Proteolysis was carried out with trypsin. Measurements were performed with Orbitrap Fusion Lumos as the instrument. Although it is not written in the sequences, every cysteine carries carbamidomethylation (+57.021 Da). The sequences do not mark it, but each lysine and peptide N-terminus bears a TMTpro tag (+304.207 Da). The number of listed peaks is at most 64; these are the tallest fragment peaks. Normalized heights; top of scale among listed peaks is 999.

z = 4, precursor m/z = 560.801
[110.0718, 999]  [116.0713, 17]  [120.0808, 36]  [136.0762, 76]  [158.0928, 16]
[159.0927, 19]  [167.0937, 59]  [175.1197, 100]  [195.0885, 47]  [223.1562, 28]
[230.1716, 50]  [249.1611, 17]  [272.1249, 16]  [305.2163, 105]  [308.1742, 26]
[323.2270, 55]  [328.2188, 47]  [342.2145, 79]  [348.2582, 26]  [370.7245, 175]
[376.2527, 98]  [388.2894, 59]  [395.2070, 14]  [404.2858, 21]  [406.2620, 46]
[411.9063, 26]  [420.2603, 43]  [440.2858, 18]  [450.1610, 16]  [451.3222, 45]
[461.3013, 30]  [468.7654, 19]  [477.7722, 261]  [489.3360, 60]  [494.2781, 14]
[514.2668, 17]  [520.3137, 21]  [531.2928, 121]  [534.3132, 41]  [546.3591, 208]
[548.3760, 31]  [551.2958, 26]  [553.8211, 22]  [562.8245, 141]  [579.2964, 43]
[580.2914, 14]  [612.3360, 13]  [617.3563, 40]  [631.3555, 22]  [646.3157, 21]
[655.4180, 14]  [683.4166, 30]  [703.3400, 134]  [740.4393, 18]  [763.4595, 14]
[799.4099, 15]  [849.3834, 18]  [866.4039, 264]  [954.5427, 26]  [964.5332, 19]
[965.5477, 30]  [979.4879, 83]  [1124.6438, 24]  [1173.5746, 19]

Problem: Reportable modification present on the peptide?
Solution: Modifications to report: none.

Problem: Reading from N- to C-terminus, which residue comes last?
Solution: Arginine, written R.

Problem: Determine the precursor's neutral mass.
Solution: It comes to 2239.175 Da, via (m/z − 1.00728) × 4.

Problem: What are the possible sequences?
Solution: ALGHGVDLGHIYGDNLER [99%]

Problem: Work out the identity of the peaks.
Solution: imm. H (110.0718), imm. Y (136.0762), y1-NH3 (158.0928), int. GH-CO (167.0937), y1 (175.1197), int. GH (195.0885), int. GVD (272.1249), intact tag (305.2163), int. LGH (308.1742), b4(2+) (342.2145), a1 (348.2582), b5(2+) (370.7245), b1 (376.2527), b6(2+) (420.2603), int. YGDN (450.1610), b7-H2O(2+) (468.7654), b7(2+) (477.7722), b2 (489.3360), y4-NH3 (514.2668), y4 (531.2928), b8(2+) (534.3132), b3 (546.3591), b9-H2O(2+) (553.8211), b9(2+) (562.8245), b10(2+) (631.3555), y5 (646.3157), b4 (683.4166), y6 (703.3400), b5 (740.4393), y7-NH3 (849.3834), y7 (866.4039), b7 (954.5427), y8 (979.4879), b9 (1124.6438), y10 (1173.5746)

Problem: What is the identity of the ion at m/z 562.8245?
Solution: The ion b9(2+) gives the peak at m/z 562.8245; it corresponds to the first 9 residues (ALGHGVDLG), charge 2+.

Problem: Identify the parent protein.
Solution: Prostaglandin G/H synthase 1 (Ptgs1, P22437), residues 225 to 242.